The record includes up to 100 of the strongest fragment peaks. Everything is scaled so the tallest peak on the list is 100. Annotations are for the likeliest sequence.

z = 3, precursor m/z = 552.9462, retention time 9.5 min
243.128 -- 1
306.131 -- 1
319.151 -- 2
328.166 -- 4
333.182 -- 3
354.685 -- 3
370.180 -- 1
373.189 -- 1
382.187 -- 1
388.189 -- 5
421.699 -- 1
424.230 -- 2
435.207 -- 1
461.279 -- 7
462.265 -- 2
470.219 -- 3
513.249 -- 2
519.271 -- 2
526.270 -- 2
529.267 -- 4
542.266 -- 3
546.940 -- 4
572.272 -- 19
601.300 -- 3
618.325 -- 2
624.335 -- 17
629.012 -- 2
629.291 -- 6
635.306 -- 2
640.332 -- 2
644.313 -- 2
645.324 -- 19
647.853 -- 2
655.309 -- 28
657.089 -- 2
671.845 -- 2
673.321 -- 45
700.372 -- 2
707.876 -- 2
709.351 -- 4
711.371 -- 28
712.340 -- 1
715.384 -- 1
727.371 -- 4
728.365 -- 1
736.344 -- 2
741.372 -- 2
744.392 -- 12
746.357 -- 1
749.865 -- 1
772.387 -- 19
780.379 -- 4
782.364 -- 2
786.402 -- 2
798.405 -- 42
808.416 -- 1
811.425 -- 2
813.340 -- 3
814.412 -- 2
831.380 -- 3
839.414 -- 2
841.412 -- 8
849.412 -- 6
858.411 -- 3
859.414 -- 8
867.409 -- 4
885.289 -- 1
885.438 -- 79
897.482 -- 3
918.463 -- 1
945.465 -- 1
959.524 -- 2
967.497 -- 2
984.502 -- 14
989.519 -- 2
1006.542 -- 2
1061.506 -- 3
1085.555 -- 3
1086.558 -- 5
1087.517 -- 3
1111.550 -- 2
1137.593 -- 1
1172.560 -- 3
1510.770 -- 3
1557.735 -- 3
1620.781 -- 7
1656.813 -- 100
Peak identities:
333.182  y3+
461.279  y4+
624.335  y5+
711.371  y6+
798.405  y7+
885.438  y8+
984.502  y9+
1085.555  y10+
1172.560  y11+
635.306  y12++
388.189  b4+
243.128  b5++
572.272  b6+
673.321  b7+
772.387  b8+
859.414  b9+
780.379  y7-H2O+
867.409  y8-H2O+
967.497  y9-NH3+
370.180  b4-H2O+
655.309  b7-H2O+
328.166  b7-H2O++
841.412  b9-H2O+
421.699  b9-NH3++
645.324  a7+
744.392  a8+
546.940  parent-H2O+++
1656.813  parent+
Best match: SRGSPSTVSSSYKRSA (99%)
PTMs: none; Theoretical neutral mass: 1655.8227 Da; Precursor mass error: -3.6 ppm; Share of listed intensity explained: 78%; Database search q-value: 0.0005; Protein's organism: Rattus norvegicus; Neutral mass: 1655.817 Da; Residues whose order the peaks leave open: S1-S4, R14-A16

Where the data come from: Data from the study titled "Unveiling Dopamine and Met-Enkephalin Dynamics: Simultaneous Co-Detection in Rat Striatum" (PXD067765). The sample material stems from Rattus norvegicus. Sample details: material: striatal slice releasate; extract: C18 microbead capture. Protease digestion: not performed. What were the spectra measured on? timsTOF Pro 2.